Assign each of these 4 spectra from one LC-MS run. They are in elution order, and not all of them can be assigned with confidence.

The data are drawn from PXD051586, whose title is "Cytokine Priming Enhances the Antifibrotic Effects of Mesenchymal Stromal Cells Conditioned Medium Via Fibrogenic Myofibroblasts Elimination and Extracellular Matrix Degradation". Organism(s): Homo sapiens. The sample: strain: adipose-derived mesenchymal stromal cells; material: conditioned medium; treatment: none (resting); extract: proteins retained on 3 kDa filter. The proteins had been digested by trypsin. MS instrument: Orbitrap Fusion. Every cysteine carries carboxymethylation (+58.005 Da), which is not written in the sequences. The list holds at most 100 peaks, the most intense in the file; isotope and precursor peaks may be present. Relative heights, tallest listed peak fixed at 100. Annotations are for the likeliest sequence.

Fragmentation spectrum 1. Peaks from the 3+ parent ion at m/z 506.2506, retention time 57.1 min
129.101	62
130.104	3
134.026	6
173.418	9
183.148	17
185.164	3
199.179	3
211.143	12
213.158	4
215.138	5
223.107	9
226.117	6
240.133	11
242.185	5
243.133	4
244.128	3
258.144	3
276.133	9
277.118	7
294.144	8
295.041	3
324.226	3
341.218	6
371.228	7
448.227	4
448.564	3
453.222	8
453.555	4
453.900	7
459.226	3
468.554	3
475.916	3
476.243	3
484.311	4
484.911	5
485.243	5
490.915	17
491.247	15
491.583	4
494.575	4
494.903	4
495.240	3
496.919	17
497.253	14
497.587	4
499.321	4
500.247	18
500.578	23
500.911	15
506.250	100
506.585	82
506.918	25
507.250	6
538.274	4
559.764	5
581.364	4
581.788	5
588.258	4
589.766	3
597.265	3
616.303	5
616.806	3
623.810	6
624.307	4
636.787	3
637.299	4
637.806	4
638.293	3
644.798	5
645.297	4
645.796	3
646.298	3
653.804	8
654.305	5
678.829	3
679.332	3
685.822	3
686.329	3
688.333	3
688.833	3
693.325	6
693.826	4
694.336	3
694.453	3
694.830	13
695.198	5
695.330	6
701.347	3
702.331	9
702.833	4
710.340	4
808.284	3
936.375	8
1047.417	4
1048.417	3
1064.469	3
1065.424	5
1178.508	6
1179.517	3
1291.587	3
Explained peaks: no assignments
Top candidate: unknown

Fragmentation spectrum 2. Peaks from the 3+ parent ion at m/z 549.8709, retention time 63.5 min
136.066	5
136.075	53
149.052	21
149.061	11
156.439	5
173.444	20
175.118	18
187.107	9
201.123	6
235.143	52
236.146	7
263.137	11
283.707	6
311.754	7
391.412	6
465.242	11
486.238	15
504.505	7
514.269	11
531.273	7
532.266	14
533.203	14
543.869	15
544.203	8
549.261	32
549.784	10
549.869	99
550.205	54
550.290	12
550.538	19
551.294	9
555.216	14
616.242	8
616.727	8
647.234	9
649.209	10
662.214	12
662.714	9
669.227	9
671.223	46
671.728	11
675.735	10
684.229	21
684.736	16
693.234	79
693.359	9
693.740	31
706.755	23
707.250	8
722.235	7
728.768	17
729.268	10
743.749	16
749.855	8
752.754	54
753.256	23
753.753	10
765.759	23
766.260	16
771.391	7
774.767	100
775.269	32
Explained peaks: no assignments
Top candidate: unassigned

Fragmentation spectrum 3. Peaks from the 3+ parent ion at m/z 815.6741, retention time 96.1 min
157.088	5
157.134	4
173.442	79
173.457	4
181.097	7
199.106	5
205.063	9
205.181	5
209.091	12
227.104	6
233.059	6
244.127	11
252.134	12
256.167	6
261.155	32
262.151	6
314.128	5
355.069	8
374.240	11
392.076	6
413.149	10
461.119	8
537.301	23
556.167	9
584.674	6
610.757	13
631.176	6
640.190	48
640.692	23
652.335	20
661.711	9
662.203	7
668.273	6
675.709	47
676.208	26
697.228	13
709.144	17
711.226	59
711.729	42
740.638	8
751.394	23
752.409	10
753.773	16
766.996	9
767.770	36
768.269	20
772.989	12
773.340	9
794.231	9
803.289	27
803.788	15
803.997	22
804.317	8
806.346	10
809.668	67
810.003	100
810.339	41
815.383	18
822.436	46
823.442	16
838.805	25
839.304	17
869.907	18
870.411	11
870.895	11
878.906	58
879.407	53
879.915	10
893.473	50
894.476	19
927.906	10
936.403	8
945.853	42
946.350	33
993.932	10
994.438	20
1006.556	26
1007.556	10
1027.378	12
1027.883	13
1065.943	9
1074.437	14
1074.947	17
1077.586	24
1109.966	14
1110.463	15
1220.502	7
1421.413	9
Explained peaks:
199.106	a2
205.063	int AC-28
209.091	b2-18
227.104	b2
233.059	int AC
244.127	y2-17
256.167	int AAL
261.155	y2
374.240	y3
392.076	int CDD
537.301	y4
556.167	b5-18
652.335	y5
751.394	y6
809.668	parent-18^3
810.003	parent-18^3 isotope
810.339	parent-18^3 2nd isotope
822.436	y7
823.442	y7 isotope
869.907	y16-18^2
870.411	y16-18^2 isotope
878.906	y16^2
879.407	y16^2 isotope
879.915	y16^2 2nd isotope
893.473	y8
894.476	y8 isotope
927.906	y17-17^2
993.932	y18^2
994.438	y18^2 isotope
1006.556	y9
1007.556	y9 isotope
1065.943	y19-17^2
1074.437	y19^2
1074.947	y19^2 isotope
1077.586	y10
1109.966	y20^2
1110.463	y20^2 isotope
Top candidate: EPACDDPDTEQAALAAVDYINK plus a calcium ion in place of two protons (+37.947 Da), site not determined, probability 90%

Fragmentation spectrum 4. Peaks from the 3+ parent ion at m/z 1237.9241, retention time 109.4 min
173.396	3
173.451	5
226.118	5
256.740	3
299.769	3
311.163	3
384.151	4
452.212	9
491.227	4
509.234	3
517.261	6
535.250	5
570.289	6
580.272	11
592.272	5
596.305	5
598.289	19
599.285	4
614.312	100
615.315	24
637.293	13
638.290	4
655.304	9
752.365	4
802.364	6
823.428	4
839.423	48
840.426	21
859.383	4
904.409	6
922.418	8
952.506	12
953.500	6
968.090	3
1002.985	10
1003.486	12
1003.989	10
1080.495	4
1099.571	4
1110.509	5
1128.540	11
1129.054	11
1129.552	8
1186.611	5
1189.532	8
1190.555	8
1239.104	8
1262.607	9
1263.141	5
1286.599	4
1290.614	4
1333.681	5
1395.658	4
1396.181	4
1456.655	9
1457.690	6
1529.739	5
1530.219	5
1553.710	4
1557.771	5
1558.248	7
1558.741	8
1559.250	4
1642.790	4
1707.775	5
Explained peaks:
226.118	int PQ
384.151	b5-18
517.261	y4
535.250	int PP[Oxidation]GPP[Oxidation]G
570.289	a7
580.272	b7-18
596.305	y5-18
598.289	b7
614.312	y5
615.315	y5 isotope
637.293	b8-18
655.304	b8
752.365	b9
839.423	y7
840.426	y7 isotope
904.409	b11-18
922.418	b11
952.506	y8
1002.985	y18^2
1003.486	y18^2 isotope
1003.989	y18^2 2nd isotope
1099.571	y9
1128.540	y21^2
1186.611	y10
1189.532	b14
1286.599	b15
1290.614	y25^2
1333.681	y11
1395.658	y27^2
1456.655	b17
1553.710	b18
1557.771	y31^2
1707.775	b20
Top candidate: TGDAGPVGPP[Oxidation]GPP[Oxidation]GPP[Oxidation]GPPGPPSAGFDFSFLPQPP[Oxidation]QEK, probability 35%